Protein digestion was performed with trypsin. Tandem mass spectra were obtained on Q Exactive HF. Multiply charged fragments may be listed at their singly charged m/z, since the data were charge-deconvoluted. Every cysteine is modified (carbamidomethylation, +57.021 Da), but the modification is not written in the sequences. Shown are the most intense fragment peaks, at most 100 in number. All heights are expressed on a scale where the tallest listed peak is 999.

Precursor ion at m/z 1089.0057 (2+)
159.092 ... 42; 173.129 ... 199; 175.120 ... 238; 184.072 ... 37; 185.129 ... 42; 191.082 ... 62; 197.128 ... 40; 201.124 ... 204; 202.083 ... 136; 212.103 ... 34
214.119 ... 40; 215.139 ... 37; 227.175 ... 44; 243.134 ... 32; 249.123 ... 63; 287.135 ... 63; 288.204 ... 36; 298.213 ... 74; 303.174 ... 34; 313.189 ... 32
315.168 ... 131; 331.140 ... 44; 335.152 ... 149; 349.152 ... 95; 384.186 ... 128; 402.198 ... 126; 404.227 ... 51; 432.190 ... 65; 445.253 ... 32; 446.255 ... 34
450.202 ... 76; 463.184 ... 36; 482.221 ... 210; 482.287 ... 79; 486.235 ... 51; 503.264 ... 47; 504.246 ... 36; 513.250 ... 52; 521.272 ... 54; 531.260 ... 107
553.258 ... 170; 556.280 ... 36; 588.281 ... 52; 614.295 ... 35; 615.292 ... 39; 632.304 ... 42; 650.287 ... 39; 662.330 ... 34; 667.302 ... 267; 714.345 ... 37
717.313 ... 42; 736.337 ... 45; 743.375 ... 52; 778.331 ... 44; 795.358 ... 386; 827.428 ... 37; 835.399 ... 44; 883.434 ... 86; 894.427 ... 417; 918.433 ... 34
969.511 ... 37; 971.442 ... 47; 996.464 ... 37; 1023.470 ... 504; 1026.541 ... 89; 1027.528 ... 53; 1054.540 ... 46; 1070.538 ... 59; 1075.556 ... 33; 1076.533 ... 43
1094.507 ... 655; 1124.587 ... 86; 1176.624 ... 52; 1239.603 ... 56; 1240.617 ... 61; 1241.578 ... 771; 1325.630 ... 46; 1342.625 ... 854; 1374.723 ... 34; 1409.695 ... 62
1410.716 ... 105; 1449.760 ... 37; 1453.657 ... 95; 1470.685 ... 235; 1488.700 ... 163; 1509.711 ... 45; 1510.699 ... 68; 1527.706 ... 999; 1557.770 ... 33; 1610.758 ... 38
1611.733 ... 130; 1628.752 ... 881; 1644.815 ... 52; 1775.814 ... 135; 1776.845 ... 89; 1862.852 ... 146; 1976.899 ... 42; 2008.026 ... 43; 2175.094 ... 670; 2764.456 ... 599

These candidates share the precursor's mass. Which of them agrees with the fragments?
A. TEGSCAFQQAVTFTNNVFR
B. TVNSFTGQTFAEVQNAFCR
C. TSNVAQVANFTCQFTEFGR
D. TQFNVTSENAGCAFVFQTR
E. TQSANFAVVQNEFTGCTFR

Select B (TVNSFTGQTFAEVQNAFCR). Tally of matched b and y ions: 1 for A, 21 for B, 3 for C, 2 for D and 1 for E.

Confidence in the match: 0.99
Peak assignments:
| m/z | ion |
|---|---|
| 1527.71 | y13 |
| 1628.75 | y14 |
| 1342.63 | y11 |
| 1241.58 | y10 |
| 1094.51 | y9 |
| 1023.47 | y8 |
| 894.43 | y7 |
| 795.36 | y6 |
| 667.30 | y5 |
| 175.12 | y1 |
| 1470.69 | y12 |
| 482.22 | y3 |
| 201.12 | b2 |
| 173.13 | a2 |
| 553.26 | y4 |
| 335.15 | y2 |
| 1862.85 | y16 |
| 202.08 | internal NS |
| 1775.81 | y15 |
| 315.17 | b3 |
| 1611.73 | y14-NH3 |
| 384.19 | b4-H2O |
| 402.20 | b4 |
| 531.26 | b5-H2O |
| 349.15 | internal NSF |
| 1453.66 | y12-NH3 |
| 450.20 | internal NSFT |
| 249.12 | internal FT |
| 287.14 | internal TGQ |
| 331.14 | internal NSF-H2O |
| 835.40 | b8 |
| 778.33 | y6-NH3 |
| 1976.90 | y17 |
| 632.30 | b6-H2O |
| 214.12 | internal VN |
| 1610.76 | y14-H2O |
| 184.07 | internal NS-H2O |
| 918.43 | b9-H2O |